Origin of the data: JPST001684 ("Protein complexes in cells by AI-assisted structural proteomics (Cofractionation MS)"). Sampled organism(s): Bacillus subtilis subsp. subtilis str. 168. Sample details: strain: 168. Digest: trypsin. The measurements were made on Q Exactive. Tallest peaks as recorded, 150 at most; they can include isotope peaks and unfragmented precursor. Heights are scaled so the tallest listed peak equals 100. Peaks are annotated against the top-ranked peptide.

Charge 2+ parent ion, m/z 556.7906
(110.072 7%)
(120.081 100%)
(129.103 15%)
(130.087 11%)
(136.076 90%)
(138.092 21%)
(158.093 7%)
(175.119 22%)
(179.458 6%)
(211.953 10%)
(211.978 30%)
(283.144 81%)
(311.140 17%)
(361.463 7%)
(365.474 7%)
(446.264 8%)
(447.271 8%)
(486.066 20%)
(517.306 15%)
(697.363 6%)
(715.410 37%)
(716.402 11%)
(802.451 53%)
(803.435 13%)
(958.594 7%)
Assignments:
120.081	imm(F)
136.076	imm(Y)
158.093	y1-NH3
175.119	y1
283.144	a2
311.140	b2
446.264	y4
517.306	y5
715.410	y7
802.451	y8
Best hit: FYSPTAGTIR, probability 99%
Modifications: none | Error: +0.4 ppm | Intensity explained: 71% | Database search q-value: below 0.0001 | Taxon: Bacillus subtilis | Stretches of unproven order: F1-Y2, P4-T5, G7-I9